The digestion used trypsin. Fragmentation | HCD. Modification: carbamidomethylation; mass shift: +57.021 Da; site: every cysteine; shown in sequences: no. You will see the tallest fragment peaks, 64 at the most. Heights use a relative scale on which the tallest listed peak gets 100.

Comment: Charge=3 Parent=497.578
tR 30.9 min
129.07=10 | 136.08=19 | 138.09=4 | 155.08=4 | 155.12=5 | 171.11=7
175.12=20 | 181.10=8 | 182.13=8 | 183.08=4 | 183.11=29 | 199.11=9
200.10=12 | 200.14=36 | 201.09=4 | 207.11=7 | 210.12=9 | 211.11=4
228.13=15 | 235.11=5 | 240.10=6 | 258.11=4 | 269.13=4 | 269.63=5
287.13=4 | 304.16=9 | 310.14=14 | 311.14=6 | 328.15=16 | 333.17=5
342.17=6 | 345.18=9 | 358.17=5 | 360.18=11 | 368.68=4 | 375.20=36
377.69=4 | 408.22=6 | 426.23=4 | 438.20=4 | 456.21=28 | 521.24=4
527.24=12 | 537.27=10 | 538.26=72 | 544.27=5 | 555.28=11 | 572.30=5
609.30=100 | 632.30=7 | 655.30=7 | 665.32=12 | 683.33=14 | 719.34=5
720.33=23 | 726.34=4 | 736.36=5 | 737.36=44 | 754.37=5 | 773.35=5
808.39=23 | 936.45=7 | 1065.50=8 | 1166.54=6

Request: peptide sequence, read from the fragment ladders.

The precursor sits at m/z 497.578 with charge 3+, so the neutral mass is 1489.712 Da.

Beginning at water plus a proton (19.018), read the y ions from the C-terminus:
y1 175.12: +156.10 = R
y2 304.16: +129.04 = E
y3 375.20: +71.04 = A
y4 538.26: +163.06 = Y
y5 609.30: +71.04 = A
y6 737.36: +128.06 = Q
y7 808.39: +71.03 = A
y8 936.45: +128.06 = Q
y9 1065.50: +129.05 = E
y10 1166.54: +101.04 = T
End of the y ladder to MH+: 324.18 = unidentified residues

b ions: N-terminus first, starting mass one proton (1.007):
b2 228.13: +227.12 = a gap (could be A + R, or L/I + N, or Q + V, in either order)
b4 426.23: +198.10 = a gap (could be P + T, in either order)
b5 555.28: +129.05 = E
b6 683.33: +128.05 = Q
b7 754.37: +71.04 = A

The complement of y 1166.54 lies 97.06 from b 228.13: P

Together the steps give [gap 227.12]PTEQAQAYAER, with each open stretch written as its mass.

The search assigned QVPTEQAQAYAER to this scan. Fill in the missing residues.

The gap of 227.12 is QV, calculated 227.127.
Calculated mass 1489.716 Da; observed 1489.712 Da.

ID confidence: 99%
Peak labels: y5 (609.30), y4 (538.26), y6 (737.36), y3 (375.20), a2 (200.14), int(PTEQ) (456.21), y6-NH3 (720.33), y7 (808.39), y1 (175.12), Y immonium (136.08), int(PTE) (328.15), b2 (228.13), b6 (683.33), int(PTE-H2O) (310.14), b6-H2O (665.32), int(PTEQA) (527.24), int(QA) (200.10), y6-H2O^2 (360.18), b5 (555.28), b5-H2O (537.27), b2-H2O (210.12), y2 (304.16), int(PT) (199.11), int(PT-H2O) (181.10), y9 (1065.50), y8 (936.45), int(PTEQAQ) (655.30), int(PT-CO) (171.11), int(AY-CO) (207.11), y11^2 (632.30), int(EQ-H2O) (240.10), b4-H2O (408.22), y10 (1166.54), y4^2 (269.63), int(AY) (235.11), y6-H2O (719.34), y3-NH3 (358.17), b7 (754.37), b7-H2O (736.36), b4 (426.23), y4-NH3 (521.24), int(AE-H2O) (183.08), y2-NH3 (287.13), b2-NH3 (211.11), int(EQ) (258.11), int(AE) (201.09)